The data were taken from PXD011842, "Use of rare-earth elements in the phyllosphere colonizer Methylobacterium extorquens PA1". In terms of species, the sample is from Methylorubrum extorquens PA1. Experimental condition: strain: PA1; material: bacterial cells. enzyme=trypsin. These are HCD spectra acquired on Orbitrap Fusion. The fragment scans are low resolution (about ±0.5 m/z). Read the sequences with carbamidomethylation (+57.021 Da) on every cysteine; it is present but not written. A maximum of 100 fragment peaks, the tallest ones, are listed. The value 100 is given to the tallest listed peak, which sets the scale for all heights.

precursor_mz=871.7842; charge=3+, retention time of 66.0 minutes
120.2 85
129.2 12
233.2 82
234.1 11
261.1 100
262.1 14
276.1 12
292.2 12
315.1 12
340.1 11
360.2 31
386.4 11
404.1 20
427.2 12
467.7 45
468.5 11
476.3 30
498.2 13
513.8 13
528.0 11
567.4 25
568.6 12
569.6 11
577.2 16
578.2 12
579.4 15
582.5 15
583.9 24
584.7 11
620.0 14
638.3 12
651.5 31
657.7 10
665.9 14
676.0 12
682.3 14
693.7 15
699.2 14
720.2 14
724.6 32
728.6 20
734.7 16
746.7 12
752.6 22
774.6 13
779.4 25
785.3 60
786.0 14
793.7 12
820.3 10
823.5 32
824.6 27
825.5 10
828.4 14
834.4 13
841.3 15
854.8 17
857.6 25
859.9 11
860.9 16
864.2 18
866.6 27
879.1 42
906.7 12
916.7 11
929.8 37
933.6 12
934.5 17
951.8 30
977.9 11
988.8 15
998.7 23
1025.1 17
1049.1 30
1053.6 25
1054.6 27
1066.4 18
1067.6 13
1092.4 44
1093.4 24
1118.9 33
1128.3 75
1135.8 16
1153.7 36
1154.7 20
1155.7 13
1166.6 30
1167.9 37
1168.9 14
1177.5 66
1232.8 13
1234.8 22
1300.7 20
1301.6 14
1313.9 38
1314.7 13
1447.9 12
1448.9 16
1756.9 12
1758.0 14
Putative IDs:
1. LFVASTHTPVLFFSDQGQAYKEK, probability 0.99
PTMs: none
Chemical formula: C122H181N29O35
Monoisotopic mass: 2612.3275 Da
Mass error: +1.3 ppm
Explained intensity: 53%
Backbone bonds with an ion: 17 of 22
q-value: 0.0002
From protein: DNA gyrase subunit A (gyrA, A0A1P8QMZ6)
Species: Methylorubrum extorquens
Precursor neutral mass: 2612.331 Da
Peak assignments: 120.2 = F immonium | 129.2 = y1-H2O+ | 233.2 = a2+ | 261.1 = b2+ | 276.1 = y2+ | 360.2 = b3+ | 386.4 = y3-H2O+ | 476.3 = y8++ | 567.4 = y4+ | 568.6 = y4+ 13C | 583.9 = b11++ | 638.3 = y5+ | 657.7 = b12++ | 665.9 = y17+++ | 724.6 = y12++ | 728.6 = y19+++ or a7+ | 774.6 = b14++ | 785.3 = y21+++ | 823.5 = y7+ | 834.4 = y22+++ | 857.6 = b8+ | 879.1 = y15++ | 929.8 = y16++ | 933.6 = y8-H2O+ | 934.5 = y8-NH3+ | 951.8 = y8+ | 988.8 = b18++ | 1053.6 = b10+ | 1066.4 = y9+ | 1067.6 = y9+ 13C | 1092.4 = y19++ | 1153.7 = y10+ | 1154.7 = y10+ 13C | 1166.6 = b11+ | 1177.5 = y21++ | 1300.7 = y11+ | 1301.6 = y11+ 13C | 1313.9 = b12+ | 1447.9 = y12+ | 1756.9 = y15+ | 1758.0 = y15+ 13C